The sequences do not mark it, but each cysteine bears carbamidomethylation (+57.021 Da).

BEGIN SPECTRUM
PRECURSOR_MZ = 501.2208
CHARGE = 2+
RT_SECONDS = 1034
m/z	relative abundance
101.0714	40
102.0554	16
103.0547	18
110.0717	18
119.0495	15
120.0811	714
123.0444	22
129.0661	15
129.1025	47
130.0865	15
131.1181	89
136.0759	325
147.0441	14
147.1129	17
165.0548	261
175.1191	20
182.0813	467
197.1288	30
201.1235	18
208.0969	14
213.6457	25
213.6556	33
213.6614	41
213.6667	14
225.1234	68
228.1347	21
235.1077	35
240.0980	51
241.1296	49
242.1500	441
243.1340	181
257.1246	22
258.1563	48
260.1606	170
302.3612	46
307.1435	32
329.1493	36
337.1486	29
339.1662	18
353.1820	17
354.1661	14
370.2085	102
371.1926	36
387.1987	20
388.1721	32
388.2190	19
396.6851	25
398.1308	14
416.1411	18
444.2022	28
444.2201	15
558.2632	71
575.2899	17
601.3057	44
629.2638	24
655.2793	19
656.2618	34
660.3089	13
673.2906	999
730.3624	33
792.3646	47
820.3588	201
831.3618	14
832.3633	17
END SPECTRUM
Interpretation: TREGNDFY [99%]
Modified residues: none; Elemental formula: C43H60N12O16; Error: +2.0 ppm; Bonds covered: 6 of 7; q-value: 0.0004; Precursor neutral mass: 1000.427 Da; Specificity: one end was not made by the enzyme
Fragment annotation: 182.0813 = y1, 329.1493 = y2, 258.1563 = b2, 387.1987 = b3, 444.2201 = b4, 558.2632 = b5, 673.2906 = b6, 337.1486 = b6++, 820.3588 = b7, 241.1296 = b2-NH3, 655.2793 = b6-H2O, 656.2618 = b6-NH3, 792.3646 = a7, 416.1411 = internal EGND, 102.0554 = immonium E, 120.0811 = immonium F, 136.0759 = immonium Y

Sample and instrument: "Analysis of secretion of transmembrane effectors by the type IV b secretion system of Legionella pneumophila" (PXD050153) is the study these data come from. Material from Legionella pneumophila was analysed. For digestion, trypsin was used. The fragmentation method was HCD, and the measurements were made on Q Exactive.